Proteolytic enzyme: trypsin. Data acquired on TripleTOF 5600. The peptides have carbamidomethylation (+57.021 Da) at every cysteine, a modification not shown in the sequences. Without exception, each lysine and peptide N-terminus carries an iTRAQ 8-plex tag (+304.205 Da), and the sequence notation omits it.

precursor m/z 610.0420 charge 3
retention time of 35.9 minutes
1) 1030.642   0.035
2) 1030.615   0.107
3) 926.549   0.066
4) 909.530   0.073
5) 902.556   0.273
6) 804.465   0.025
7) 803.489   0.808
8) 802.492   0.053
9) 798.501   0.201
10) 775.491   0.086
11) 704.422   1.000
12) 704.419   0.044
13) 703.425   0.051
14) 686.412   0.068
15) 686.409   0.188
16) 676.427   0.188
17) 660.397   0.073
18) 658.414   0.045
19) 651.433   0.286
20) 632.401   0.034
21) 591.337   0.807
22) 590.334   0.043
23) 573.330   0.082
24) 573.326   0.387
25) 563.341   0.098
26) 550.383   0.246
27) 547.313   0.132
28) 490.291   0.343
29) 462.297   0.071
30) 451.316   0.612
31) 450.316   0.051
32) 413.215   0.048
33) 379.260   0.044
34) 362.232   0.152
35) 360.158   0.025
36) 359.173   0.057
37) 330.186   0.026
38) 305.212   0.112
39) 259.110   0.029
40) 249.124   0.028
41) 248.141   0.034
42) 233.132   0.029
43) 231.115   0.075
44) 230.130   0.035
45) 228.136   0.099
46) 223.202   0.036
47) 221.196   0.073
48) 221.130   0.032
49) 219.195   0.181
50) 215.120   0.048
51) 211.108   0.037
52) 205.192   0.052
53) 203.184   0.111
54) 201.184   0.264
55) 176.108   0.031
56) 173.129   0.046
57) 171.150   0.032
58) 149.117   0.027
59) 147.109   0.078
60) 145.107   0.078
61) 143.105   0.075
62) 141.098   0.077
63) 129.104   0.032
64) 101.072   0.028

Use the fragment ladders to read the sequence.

The precursor at m/z 610.0420 with charge 3+ has a neutral mass of 1827.104 Da.

Series: y; read from: C-terminus; start: water plus a proton (19.018):
y1 451.316: +432.298 = K(+304.21)
y2 550.383: +99.067 = V
y3 651.433: +101.050 = T
y4 798.501: +147.068 = F
y5 926.549: +128.048 = Q
Last y ion to MH+: 901.56 = a gap that this step does not resolve

b series, reading in from the N-terminus, initial value a proton (1.007):
b1 362.232: +361.225 = G with the terminal +304.21
b2 490.291: +128.059 = Q
b3 591.337: +101.046 = T
b4 704.422: +113.085 = L/I
b5 803.489: +99.067 = V
b6 902.556: +99.067 = V
b7 1030.615: +128.059 = Q

Assigned peptide GQTLVVQFTVK, theoretical mass 1827.108 Da. The steps do not tell L from I, so the letters chosen there are not shown by the ladders.

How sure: high
Annotated peaks: 451.316 y1, 550.383 y2, 651.433 y3, 798.501 y4, 926.549 y5, 362.232 b1, 490.291 b2, 591.337 b3, 704.422 b4, 803.489 b5, 902.556 b6, 1030.615 b7, 909.530 y5-NH3, 573.330 b3-H2O, 686.412 b4-H2O, 462.297 a2, 563.341 a3, 676.427 a4, 775.491 a5, 221.130 int(FT-CO), 249.124 int(FT), 101.072 immonium Q, 305.212 cleaved tag